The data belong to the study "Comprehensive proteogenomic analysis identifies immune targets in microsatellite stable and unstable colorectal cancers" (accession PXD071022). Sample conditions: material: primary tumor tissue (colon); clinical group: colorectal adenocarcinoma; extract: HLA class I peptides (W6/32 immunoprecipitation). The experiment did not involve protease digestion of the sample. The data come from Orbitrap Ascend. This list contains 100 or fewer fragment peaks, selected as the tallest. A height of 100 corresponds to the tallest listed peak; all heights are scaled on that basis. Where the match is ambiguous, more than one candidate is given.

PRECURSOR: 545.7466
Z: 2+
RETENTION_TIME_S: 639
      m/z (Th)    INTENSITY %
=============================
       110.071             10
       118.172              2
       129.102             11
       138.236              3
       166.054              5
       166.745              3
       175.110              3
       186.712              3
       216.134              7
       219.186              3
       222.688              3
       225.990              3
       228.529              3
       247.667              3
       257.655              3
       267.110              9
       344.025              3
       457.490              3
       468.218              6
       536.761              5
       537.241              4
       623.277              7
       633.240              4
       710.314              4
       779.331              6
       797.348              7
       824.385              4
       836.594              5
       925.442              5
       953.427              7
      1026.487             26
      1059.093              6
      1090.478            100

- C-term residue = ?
  The residue is methionine (M).

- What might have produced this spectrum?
  HEENISSKM[Oxidation], 99%

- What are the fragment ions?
  y1 166.05
y4 468.22
y7 824.39
y8 953.43
b2 267.11
b5 623.28
b6 710.31
b7 797.35
b8 925.44
b7-H2O 779.33
imm(H) 110.07

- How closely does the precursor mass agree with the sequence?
  The expected m/z is 545.7453, making the error +2.4 ppm.

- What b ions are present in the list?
  b2, b5, b6, b7 and b8.

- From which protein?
  Spectrin alpha chain, non-erythrocytic 1 (SPTAN1, Q13813), residues 1943 to 1951.